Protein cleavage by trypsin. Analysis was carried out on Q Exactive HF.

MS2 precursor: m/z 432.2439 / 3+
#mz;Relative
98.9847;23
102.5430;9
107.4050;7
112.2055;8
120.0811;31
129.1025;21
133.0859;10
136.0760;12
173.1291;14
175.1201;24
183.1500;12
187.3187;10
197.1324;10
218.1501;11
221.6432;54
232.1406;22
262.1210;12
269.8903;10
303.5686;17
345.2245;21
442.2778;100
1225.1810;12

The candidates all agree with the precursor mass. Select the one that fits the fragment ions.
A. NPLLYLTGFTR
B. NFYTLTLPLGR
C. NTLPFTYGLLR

The answer is B.

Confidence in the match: 99%
Assigned peaks: 175.1201 = y(1)+ +R, 232.1406 = y(2)+ +G, 345.2245 = y(3)+ +L, 442.2778 = y(4)+ +P, 221.6432 = y(4)++, 262.1210 = b(2)+ +NF, 120.0811 = Imm-F, 136.0760 = Imm-Y